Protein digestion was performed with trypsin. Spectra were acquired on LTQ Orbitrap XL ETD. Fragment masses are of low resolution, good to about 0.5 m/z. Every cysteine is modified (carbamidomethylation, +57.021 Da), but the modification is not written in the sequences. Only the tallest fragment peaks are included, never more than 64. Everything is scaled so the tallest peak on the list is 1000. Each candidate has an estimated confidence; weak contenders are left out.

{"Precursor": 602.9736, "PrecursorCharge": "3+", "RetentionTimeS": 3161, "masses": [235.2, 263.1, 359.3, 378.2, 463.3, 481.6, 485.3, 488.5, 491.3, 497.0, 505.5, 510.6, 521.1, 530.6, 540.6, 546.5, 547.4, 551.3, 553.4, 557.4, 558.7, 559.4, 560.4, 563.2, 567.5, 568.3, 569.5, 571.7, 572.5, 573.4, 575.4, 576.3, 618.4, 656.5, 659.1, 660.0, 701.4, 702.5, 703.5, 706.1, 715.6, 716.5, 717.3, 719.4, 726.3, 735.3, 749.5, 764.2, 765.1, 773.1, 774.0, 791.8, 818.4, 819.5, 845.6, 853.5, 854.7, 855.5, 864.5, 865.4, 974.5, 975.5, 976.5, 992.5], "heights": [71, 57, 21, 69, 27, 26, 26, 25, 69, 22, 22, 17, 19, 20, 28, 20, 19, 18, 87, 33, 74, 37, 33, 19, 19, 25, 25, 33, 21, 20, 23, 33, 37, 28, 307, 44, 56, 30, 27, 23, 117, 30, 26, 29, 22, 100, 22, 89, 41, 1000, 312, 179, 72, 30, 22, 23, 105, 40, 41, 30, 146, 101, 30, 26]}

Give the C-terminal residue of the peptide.
R, that is, arginine.

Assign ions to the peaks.
y12++ (773.1); y10++ (659.1); y7-H2O (974.5); y11++ (715.6); y13++ (854.7); y7-H2O iso1 (975.5); b12++ (735.3); y12-H2O++ (764.2); a2 (235.2); b3 (378.2); b4 (491.3); b2 (263.1); y6 (864.5); y7 (992.5); y3 (485.3); y4-H2O (568.3)

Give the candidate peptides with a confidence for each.
VYDIIPNKYDTFYR - very strong, 99%

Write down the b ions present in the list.
b2, b3, b4 and b12.

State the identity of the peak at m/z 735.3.
m/z 735.3 is b12++: the first 12 residues (VYDIIPNKYDTF), charge 2+.

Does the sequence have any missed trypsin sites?
Missed sites: 1, after K8.

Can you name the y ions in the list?
y3, y6, y7, y10, y11, y12 and y13.